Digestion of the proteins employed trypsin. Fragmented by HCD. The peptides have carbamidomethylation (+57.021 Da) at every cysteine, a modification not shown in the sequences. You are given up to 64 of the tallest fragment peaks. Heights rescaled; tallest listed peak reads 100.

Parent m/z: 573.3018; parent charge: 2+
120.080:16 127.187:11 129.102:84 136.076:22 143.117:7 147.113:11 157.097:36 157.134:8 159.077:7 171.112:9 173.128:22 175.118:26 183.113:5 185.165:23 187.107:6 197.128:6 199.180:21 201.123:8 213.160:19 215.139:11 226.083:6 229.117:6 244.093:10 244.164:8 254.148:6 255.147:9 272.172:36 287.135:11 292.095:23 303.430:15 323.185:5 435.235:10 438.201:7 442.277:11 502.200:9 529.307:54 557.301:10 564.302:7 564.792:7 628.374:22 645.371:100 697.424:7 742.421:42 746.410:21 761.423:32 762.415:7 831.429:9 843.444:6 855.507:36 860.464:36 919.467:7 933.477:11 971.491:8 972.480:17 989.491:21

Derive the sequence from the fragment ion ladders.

The precursor appears at m/z 573.3018 with charge 2+; its neutral mass is 1144.589 Da.

The y-ion series, read from the C-terminus, with a start of 19.018 (water plus a proton):
y1 175.118: +156.100 = R
y2 272.172: +97.054 = P
y3 435.235: +163.063 = Y
y5 645.371: +210.136 = a gap, perhaps L/I + P
y6 746.410: +101.039 = T
y7 860.464: +114.054 = N
y8 989.491: +129.027 = E
From the final y ion to the whole peptide (MH+): 156.11 = a gap, perhaps R, or G + V

Beginning at a proton (1.007), read the b ions from the N-terminus:
b? 157.097: +156.090 = a gap, perhaps R, or G + V
b? 971.491: +814.394 = a gap of unknown composition
Last b ion to MH+ minus water: 156.09 = R

Putting the steps together: [156.090]ENT[210.136]YPR. This is not a full sequence.

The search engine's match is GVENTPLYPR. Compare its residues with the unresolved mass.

156.090 Da is GV, whose residues add up to 156.090.
210.136 Da is PL, whose residues add up to 210.137.
Peptide mass: 1144.588 Da (calculated).

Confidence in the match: 99%
Interpreted peaks: 645.371: y5+, 129.102: a2+, 860.464: y7+, 157.097: b2+, 272.172: y2+, 175.118: y1+, 136.076: imm. Y, 746.410: y6+, 989.491: y8+, 972.480: y8-NH3+, 435.235: y3+, 244.093: internal-EN, 255.147: y2-NH3+, 971.491: b9+, 201.123: internal-VE-CO, 564.302: prec-H2O++, 564.792: prec-NH3++, 843.444: y7-NH3+, 226.083: internal-EN-H2O, 229.117: internal-VE, 323.185: y5++